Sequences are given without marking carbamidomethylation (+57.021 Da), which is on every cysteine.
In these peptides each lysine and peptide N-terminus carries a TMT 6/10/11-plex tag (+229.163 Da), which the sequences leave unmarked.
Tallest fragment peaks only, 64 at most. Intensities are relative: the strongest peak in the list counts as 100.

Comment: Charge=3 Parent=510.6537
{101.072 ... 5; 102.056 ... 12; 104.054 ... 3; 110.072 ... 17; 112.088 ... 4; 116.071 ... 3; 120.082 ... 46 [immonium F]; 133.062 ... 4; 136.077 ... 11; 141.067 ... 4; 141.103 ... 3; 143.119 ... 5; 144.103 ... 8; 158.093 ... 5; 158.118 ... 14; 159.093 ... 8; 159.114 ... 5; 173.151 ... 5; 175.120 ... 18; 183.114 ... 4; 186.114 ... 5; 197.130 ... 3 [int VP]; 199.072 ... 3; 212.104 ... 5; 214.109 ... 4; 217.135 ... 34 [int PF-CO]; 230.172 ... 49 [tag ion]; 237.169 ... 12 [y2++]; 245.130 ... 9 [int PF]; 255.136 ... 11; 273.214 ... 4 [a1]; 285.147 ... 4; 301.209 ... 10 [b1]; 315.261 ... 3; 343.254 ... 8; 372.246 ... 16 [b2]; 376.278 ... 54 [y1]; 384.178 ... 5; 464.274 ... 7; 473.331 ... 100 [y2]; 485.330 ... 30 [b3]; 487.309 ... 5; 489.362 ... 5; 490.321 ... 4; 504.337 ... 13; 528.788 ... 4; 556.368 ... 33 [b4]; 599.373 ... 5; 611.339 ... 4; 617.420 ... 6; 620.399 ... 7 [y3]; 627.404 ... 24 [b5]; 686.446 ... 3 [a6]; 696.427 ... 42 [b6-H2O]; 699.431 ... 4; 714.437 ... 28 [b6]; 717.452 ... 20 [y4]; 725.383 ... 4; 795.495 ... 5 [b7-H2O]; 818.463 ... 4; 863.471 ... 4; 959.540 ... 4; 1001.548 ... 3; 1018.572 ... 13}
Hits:
  AALAASVPFPK, probability 99%
Formula: C67[13C]8H122N14[15N]2O17 | Calculated mass: 1528.9383 Da | Explained intensity: 66% | Cleavages seen: 10 of 10 | Organism: Cupriavidus necator | Neutral mass: 1528.939 Da | Residues whose order the peaks leave open: none

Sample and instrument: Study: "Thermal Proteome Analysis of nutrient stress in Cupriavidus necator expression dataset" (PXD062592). The sample comes from Cupriavidus necator H16. Sample details: strain: H16; material: cells. The protease used was trypsin. The instrument in this experiment was Q Exactive. Note that fragments of known charge are reported as if singly charged.